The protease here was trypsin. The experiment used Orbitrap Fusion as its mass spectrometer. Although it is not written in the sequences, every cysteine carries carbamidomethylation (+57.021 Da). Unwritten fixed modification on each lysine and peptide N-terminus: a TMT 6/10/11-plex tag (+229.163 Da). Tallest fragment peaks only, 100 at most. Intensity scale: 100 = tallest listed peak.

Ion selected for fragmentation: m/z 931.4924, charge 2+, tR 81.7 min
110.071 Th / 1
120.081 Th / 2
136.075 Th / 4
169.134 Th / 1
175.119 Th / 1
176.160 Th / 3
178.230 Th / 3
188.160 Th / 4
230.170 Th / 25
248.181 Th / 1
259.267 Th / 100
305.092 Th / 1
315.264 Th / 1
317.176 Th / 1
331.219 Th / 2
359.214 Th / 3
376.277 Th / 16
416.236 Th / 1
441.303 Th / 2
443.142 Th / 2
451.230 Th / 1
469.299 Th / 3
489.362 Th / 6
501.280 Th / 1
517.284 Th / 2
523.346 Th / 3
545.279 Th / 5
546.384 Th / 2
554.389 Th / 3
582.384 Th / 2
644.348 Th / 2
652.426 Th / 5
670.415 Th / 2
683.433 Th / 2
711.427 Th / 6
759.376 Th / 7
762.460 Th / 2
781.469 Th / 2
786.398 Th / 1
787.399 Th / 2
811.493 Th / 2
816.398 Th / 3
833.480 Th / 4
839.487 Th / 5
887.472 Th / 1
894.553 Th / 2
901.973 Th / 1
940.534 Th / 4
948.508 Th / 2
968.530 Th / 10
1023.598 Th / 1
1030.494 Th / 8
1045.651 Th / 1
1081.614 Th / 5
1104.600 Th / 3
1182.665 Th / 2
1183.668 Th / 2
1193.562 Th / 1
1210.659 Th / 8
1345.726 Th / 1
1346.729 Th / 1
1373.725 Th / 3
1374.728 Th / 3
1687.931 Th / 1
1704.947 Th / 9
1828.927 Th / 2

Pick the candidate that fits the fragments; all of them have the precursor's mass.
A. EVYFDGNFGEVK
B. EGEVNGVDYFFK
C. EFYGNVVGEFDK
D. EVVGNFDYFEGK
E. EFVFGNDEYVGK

Select B (EGEVNGVDYFFK).

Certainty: very strong, 99%
Marked peaks:
376.277 → y1+
523.346 → y2+
670.415 → y3+
833.480 → y4+
948.508 → y5+
1104.600 → y7+
359.214 → b1+
416.236 → b2+
545.279 → b3+
644.348 → b4+
331.219 → a1+
517.284 → a3+
120.081 → immonium F
136.075 → immonium Y
230.170 → tag ion